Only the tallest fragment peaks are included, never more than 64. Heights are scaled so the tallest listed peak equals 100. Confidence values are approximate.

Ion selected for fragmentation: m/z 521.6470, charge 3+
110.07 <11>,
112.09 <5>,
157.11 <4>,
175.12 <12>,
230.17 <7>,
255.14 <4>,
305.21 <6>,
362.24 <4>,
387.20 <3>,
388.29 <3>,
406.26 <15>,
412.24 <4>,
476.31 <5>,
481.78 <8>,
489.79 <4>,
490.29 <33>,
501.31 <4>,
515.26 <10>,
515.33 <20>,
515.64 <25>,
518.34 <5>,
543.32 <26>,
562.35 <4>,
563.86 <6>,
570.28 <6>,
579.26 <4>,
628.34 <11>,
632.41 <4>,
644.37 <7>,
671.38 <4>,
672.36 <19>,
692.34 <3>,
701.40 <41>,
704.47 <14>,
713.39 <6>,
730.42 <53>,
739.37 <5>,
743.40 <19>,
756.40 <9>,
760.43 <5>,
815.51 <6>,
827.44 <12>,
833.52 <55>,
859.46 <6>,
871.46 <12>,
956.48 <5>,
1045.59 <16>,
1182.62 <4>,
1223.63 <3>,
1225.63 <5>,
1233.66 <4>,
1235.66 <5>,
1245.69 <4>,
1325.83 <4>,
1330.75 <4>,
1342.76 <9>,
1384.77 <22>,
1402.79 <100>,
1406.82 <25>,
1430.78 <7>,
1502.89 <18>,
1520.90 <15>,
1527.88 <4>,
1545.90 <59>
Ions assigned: Imm-R-NH3 112.09; y1-H2O 157.11; y1 175.12; y2-NH3 255.14; cleaved tag 305.21; b1 362.24; b2-NH3 501.31; parent-H2O^3 515.64; b2 518.34; y3 704.47; b4-NH3 713.39; b4 730.42; y4-H2O 815.51; y4 833.52; b5 859.46; y6 1045.59
Matches: {"[TMTpro]-GRPDEK[TMTpro]PR": 0.98}
Mods: a TMTpro tag on the N-terminus and a TMTpro tag on K6
Elemental formula: C55[13C]14H117N17[15N]4O19
Calculated mass: 1561.9186 Da
Error: +0.4 ppm
Source protein: Hepatoma-derived growth factor-related protein 2 (Hdgfl2, Q3UMU9)
Protein positions: 430-437
Taxon: Mus musculus
Observed mass: 1561.919 Da

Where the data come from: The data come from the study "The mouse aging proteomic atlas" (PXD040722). Source organism: Mus musculus. The proteins were cleaved with trypsin. The instrument in this experiment was Orbitrap Fusion Lumos.